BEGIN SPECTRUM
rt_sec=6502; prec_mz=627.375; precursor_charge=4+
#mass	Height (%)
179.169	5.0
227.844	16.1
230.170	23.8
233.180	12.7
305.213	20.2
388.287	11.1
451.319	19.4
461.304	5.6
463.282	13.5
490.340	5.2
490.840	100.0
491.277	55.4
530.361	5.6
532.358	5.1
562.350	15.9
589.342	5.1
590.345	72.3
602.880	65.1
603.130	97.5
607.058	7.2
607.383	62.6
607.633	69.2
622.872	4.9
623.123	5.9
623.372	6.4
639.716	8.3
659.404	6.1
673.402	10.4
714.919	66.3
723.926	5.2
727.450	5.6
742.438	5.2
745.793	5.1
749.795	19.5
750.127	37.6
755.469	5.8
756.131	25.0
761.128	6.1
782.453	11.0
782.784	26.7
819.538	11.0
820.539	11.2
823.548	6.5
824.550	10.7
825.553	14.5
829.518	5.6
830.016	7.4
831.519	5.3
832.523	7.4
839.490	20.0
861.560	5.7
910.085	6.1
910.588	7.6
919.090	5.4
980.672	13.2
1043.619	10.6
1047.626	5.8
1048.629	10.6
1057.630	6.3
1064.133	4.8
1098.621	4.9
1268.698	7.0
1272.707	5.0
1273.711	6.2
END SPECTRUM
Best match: (tmtpro)-GEVPPK(tmtpro)ET(ph)PK(tmtpro)K(tmtpro) (very strong)
Formula: C86[13C]28H193N18[15N]8O32P | Calculated mass: 2505.4714 Da | Share of listed intensity explained: 54% | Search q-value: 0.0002 | From protein: MARCKS-related protein (MARCKSL1, P49006) | Precursor neutral mass: 2505.471 Da
Annotated peaks:
- 451.319: y1
- 980.672: y3
- 490.840: y3^2
- 639.716: y8^3
- 491.277: b2
- 590.345: b3
- 673.402: b7^2
- 532.358: y4-H3PO4^2
- 1272.707: y5-H2O
- 1273.711: y5-NH3
- 861.560: y7-H3PO4^2
- 910.085: y8-H3PO4^2
- 714.919: b8-H3PO4^2
- 463.282: a2
- 562.350: a3
- 602.880: precursor-H3PO4^4
- 622.872: precursor-H2O^4
- 623.123: precursor-NH3^4
- 530.361: internal-PK(tmtpro)
- 659.404: internal-PK(tmtpro)E
- 305.213: cleaved tag
- 603.130: precursor-H3PO4^4 M+1
- 623.372: precursor-NH3^4 M+1
- 910.588: y8-H3PO4^2 M+1

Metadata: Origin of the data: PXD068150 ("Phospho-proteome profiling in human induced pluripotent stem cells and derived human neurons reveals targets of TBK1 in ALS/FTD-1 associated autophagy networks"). The sample originates from Homo sapiens. Sample details: method: TMTpro 18-plex, Orbitrap HCD MS2. Cleavage enzyme: trypsin. Ion dissociation was performed by HCD.